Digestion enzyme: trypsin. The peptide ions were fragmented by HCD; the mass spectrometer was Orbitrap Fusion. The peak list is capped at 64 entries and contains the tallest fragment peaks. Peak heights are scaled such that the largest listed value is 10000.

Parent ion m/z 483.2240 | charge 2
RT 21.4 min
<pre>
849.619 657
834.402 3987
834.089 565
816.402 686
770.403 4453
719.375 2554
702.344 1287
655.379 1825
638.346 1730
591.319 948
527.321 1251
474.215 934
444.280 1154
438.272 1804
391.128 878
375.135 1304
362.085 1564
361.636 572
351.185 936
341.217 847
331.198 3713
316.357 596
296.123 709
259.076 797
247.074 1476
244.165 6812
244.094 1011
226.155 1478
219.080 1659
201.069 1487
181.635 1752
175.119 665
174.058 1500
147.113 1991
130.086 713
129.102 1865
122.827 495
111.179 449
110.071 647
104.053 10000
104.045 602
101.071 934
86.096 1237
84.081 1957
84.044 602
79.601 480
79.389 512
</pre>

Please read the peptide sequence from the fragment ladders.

From precursor m/z 483.2240 and charge 2+, the neutral mass comes to 964.433 Da.

From the C-terminus, the y series, with water plus one proton (19.018) as its origin:
y1 147.113: +128.095 = K
y2 244.165: +97.052 = P
y3 331.198: +87.033 = S
y4 444.280: +113.082 = L/I
y5 591.319: +147.039 = M(+15.99)
y6 719.375: +128.056 = Q
y7 834.402: +115.027 = D
Going from the last y ion to the whole peptide (MH+): 131.04 = M

With a proton (1.007) as the starting point, the b ladder from the N-terminus reads:
b2 247.074: +246.067 = a gap that fits D + M (order open)
b3 375.135: +128.061 = Q

The matched sequence, MDQM(+15.99)LSPK, has a theoretical mass of 964.436 Da. These steps cannot tell L from I.

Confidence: confident, 99%
Annotation: immonium Q-NH3 at 84.044, immonium K-NH3 at 84.081, immonium L/I at 86.096, immonium Q at 101.071, immonium M at 104.053, y1-H2O at 129.102, y1-NH3 at 130.086, y1 at 147.113, a2 at 219.080, y2-H2O at 226.155, internal DQ at 244.094, y2 at 244.165, b2 at 247.074, y3 at 331.198, y6-H2O^2 at 351.185, b3 at 375.135, internal DQM(+15.99) at 391.128, y4 at 444.280, p-H2O^2 at 474.215, y5-CH4SO at 527.321, y5 at 591.319, y6-CH4SO at 655.379, y6-NH3 at 702.344, y6 at 719.375, y7-CH4SO at 770.403, y7 at 834.402